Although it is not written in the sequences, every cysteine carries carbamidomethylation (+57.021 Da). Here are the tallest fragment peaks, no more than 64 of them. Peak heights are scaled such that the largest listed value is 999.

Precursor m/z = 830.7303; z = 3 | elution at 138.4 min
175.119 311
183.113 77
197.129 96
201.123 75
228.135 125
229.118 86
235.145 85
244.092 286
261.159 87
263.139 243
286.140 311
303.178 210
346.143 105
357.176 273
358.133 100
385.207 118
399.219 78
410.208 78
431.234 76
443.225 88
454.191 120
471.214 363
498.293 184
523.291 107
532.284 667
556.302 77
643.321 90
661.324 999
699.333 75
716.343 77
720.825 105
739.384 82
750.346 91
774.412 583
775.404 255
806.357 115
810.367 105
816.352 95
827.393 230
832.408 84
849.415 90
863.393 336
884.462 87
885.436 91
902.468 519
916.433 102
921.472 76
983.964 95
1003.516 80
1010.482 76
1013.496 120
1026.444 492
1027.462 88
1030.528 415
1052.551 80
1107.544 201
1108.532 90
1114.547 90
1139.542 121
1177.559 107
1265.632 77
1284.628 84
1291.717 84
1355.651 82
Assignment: INNEIDQLMNQM(ox)QQIETQQR
Assignment confidence: 80%
Not ruled out: INNEIDQLM(ox)NQMQQIETQQR, probability 20%
The doubt is over which residue is modified.
Protein match: Structural maintenance of chromosomes protein 3 (SMC3, Q9UQE7) | Protein's organism: Homo sapiens | Measured neutral mass: 2489.169 Da
Fragment assignments (top candidate): y1 = 175.119; ID-CO internal = 201.123; b2 = 228.135; ID internal = 229.118; NE internal = 244.092; y2 = 303.178; NEI internal = 357.176; NNE internal = 358.133; y3 = 431.234; y7-NH3++ = 443.225; b4-NH3 = 454.191; b4 = 471.214; y4 = 532.284; y5-H2O = 643.321; y5 = 661.324; b6 = 699.333; y6 = 774.412; b7-NH3 = 810.367; b7 = 827.393; y13++ = 832.408; y7-H2O = 884.462; y7-NH3 = 885.436; y7 = 902.468; y16++ = 1010.482; y8-NH3 = 1013.496; y8 = 1030.528; y9 = 1177.559

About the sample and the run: Taxon: Homo sapiens. Sample conditions: strain: LoVo. The peptides come from proteins digested with trypsin. Tandem mass spectra were obtained by HCD.